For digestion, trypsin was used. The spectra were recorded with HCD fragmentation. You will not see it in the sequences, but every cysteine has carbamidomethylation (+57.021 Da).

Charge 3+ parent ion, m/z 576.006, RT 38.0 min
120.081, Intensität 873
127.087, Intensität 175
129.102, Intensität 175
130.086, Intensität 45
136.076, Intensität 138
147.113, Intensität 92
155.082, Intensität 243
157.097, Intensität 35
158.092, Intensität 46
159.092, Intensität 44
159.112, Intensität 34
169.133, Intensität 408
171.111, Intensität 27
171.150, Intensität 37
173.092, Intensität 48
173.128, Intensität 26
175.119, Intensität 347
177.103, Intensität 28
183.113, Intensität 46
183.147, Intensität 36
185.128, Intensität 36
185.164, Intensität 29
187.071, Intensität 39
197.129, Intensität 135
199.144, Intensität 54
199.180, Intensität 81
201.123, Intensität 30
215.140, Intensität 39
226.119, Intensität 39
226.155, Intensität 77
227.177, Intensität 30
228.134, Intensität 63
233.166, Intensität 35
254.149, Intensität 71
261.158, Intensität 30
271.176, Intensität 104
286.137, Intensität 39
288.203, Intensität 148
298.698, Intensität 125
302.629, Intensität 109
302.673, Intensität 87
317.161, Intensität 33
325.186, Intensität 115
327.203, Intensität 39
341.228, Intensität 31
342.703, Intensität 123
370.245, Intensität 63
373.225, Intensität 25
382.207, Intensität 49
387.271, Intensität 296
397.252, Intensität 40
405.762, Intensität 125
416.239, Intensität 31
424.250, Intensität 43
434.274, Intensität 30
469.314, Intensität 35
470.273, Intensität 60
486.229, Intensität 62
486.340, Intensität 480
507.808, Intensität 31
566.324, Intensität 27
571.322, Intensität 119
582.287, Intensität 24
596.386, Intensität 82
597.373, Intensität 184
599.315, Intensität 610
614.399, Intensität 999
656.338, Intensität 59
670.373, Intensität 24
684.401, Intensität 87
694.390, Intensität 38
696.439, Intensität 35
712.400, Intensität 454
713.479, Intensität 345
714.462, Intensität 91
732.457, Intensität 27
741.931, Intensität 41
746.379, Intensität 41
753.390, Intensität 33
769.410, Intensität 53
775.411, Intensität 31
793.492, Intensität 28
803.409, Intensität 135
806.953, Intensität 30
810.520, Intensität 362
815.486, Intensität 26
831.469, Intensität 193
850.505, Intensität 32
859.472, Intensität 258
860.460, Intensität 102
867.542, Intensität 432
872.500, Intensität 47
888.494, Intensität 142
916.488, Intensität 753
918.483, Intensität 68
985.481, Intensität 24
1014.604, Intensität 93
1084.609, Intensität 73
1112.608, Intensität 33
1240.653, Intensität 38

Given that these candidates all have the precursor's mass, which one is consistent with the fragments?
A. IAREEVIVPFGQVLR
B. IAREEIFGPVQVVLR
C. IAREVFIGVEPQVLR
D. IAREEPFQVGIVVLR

B fits best. Matched fragment ions of the b and y series: 9 for A, 21 for B, 8 for C and 11 for D.

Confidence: firm
Explained peaks: y1 at 175.119 | y2 at 288.203 | y3 at 387.271 | y4 at 486.340 | y5 at 614.399 | y7 at 810.520 | y7²⁺ at 405.762 | y8 at 867.542 | y8²⁺ at 434.274 | y9 at 1014.604 | y9²⁺ at 507.808 | y14²⁺ at 806.953 | b2 at 185.128 | b3 at 341.228 | b4 at 470.273 | b5 at 599.315 | b6 at 712.400 | b7 at 859.472 | b8 at 916.488 | b10 at 1112.608 | b12²⁺ at 670.373 | y1-NH3 at 158.092 | y2-NH3 at 271.176 | y3-NH3 at 370.245 | y4-NH3 at 469.314 | y5-NH3 at 597.373 | y6-NH3 at 696.439 | y7-NH3 at 793.492 | y7-NH3²⁺ at 397.252 | y8-NH3 at 850.505 | b5-NH3 at 582.287 | b6-H2O at 694.390 | a5 at 571.322 | a6 at 684.401 | a7 at 831.469 | a8 at 888.494 | a10 at 1084.609 | GP-CO internal at 127.087 | GP internal at 155.082 | PV-CO internal at 169.133 | VV-CO internal at 171.150 | PV internal at 197.129 | VV internal at 199.144 | VQ internal at 228.134 | IF-CO internal at 233.166 | GPV internal at 254.149 | IF internal at 261.158 | PVQ internal at 325.186 | VQV internal at 327.203 | GPVQ internal at 382.207 | AREE internal at 486.229 | Imm-F at 120.081